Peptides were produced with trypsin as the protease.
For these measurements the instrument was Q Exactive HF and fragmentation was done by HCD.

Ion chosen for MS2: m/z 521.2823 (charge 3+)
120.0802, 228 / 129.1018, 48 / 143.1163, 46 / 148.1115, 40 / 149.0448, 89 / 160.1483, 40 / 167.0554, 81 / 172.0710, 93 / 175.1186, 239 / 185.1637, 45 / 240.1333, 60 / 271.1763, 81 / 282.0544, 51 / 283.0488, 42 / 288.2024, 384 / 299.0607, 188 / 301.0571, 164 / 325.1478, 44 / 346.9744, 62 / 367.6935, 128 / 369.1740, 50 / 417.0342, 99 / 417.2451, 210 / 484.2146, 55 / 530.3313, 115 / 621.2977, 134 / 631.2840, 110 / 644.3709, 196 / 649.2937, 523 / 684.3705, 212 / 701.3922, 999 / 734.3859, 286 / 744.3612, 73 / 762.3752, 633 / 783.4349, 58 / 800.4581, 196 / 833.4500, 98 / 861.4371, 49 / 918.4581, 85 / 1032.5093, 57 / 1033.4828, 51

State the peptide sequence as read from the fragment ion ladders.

Precursor m/z 521.2823 at 3+ works out to 1560.825 Da neutral mass.

y ions, from the C-terminus, starting at water plus a proton (19.018):
y1 175.1186: +156.1008 = R
y2 288.2024: +113.0838 = L/I
y3 417.2451: +129.0427 = E
y4 530.3313: +113.0862 = L/I
y5 644.3709: +114.0396 = N
y6 701.3922: +57.0213 = G
y7 800.4581: +99.0659 = V
Spacing between the final y ion and MH+: 761.37 = unidentified residues

From a start of one proton (1.007), the b ions read from the N-terminal end:
b(n) 649.2937: +648.2864 = unidentified residues
b(n) 762.3752: +113.0815 = L/I
b(n) 861.4371: +99.0619 = V
b(n) 918.4581: +57.0210 = G
b(n) 1032.5093: +114.0512 = N

So far the sequence reads [648.2864]LVGNLELR, with masses in place of the unread parts. Any L could be I.

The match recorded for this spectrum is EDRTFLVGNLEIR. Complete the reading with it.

EDRTF accounts for the 648.2864 gap (calc. 648.287).
The whole peptide comes to 1560.826 Da, against 1560.825 measured.

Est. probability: 0.99
Fragment annotation: 175.1186: y(1), 288.2024: y(2), 417.2451: y(3), 530.3313: y(4), 644.3709: y(5), 701.3922: y(6), 800.4581: y(7), 649.2937: b(5), 325.1478: b(5)++, 762.3752: b(6), 861.4371: b(7), 918.4581: b(8), 1032.5093: b(9), 271.1763: y(2)-NH3, 684.3705: y(6)-NH3, 783.4349: y(7)-NH3, 484.2146: b(4)-H2O, 631.2840: b(5)-H2O, 744.3612: b(6)-H2O, 621.2977: a(5), 734.3859: a(6), 833.4500: a(7), 172.0710: int. GN, 120.0802: imm(F)